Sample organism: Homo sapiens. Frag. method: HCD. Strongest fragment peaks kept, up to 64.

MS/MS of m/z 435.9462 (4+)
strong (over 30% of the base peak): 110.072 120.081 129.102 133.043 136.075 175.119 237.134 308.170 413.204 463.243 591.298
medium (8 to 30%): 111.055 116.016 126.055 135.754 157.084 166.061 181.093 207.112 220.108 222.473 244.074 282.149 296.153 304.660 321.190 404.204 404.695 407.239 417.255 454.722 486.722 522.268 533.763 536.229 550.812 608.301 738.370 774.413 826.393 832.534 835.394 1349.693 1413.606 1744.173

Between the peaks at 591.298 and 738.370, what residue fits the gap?
The step is 147.072; phenylalanine (F) has residue mass 147.068 and matches it.

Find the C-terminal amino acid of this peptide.
That is arginine (R).

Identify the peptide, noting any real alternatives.
VHAVDSC(cam)M(ox)SFQC(cam)KR - near certain, 99%

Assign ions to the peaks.
110.072	imm. H
120.081	imm. F
133.043	imm. C(cam)
175.119	y1
237.134	b2
296.153	y4++
308.170	b3
404.204	y6-H2O++
404.695	y6-NH3++
407.239	b4
413.204	y6++
454.722	y7-CH4SO++
463.243	y3
486.722	y7++
522.268	b5
591.298	y4
738.370	y5

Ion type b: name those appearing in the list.
b2, b3, b4 and b5.

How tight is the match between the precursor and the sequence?
The m/z should be 435.9458 in theory, so the error is +0.9 ppm.

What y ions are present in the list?
y1, y3, y4, y5, y6 and y7.